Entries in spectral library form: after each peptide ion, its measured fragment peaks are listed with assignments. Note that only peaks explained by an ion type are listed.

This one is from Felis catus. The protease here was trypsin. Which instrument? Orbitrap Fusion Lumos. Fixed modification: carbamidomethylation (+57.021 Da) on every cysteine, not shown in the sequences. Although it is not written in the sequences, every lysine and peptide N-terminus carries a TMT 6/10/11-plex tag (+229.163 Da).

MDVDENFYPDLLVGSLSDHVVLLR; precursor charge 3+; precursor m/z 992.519
120.080;572 [immonium F]
136.075;457 [immonium Y]
175.118;147 [y1]
185.091;103 [int PD-CO]
213.086;433 [int PD]
217.082;140 [int DE-CO]
229.118;70 [int DL]
230.170;207 [tag ion]
245.076;308 [int DE]
326.171;471 [int PDL]
401.286;76 [y3]
476.238;135 [b2]
575.307;257 [b3]
647.878;92 [y12²⁺]
690.331;527 [b4]
736.481;564 [y6]
819.374;446 [b5]
905.419;97 [a6]
933.417;999 [b6]
938.539;158 [y8]
1052.490;210 [a7]
1080.484;710 [b7]
1138.661;123 [y10]
1195.676;778 [y11]
1226.526;86 [b8-NH3]
1243.547;503 [b8]
1294.743;393 [y12]
1407.829;120 [y13]
1408.829;163 [y13+i]
1455.627;98 [b10]
Estimated confidence: firm